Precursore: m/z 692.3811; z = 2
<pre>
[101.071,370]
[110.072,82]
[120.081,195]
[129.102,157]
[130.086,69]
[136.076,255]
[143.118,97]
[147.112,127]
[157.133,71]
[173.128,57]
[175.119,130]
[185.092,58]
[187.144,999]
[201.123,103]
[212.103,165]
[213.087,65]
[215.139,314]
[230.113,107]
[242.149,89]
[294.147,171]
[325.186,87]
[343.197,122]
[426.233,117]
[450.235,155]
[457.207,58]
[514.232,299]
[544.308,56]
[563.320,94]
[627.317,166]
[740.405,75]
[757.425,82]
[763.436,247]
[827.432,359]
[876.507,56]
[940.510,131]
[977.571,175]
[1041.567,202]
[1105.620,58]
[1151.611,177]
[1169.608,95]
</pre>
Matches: {"TLQTISLLGYM(+15.99)K": "99%"}
Modified residues: oxidation on M11 | Monoisotopic mass: 1382.7479 Da | Matched intensity: 86% | Bonds covered: 10 of 11 | Protein: SWI/SNF-related matrix-associated actin-dependent regulator of chromatin subfamily A member 5 (smarca5, B8A552) | Location: 195-206 | Protein's organism: Danio rerio | Neutral mass: 1382.748 Da
Peak assignments: 101.071: imm. Q | 129.102: y(1)-H2O | 130.086: y(1)-NH3 | 136.076: imm. Y | 147.112: y(1) | 173.128: internal IS-CO | 187.144: a(2) | 201.123: internal IS | 212.103: internal QT-H2O | 215.139: b(2) | 230.113: internal QT | 242.149: internal LQ | 294.147: y(2) | 325.186: b(3)-H2O | 343.197: b(3) | 426.233: b(4)-H2O | 450.235: y(4)-CH4SO | 457.207: y(3) | 514.232: y(4) | 563.320: y(5)-CH4SO | 627.317: y(5) | 740.405: y(6) | 763.436: y(7)-CH4SO | 827.432: y(7) | 940.510: y(8) | 977.571: y(9)-CH4SO | 1041.567: y(9) | 1105.620: y(10)-CH4SO | 1151.611: y(10)-H2O | 1169.608: y(10)

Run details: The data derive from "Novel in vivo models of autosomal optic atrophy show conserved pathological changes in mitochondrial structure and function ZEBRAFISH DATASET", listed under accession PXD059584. Source organism: Danio rerio. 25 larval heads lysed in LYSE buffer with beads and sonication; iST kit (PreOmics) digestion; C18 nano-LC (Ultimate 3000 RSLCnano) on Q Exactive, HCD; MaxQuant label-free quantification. Sample conditions: material: larval heads. The peptides result from digestion with trypsin. MS used: Q Exactive. Multiply charged fragments may be listed at their singly charged m/z, since the data were charge-deconvoluted.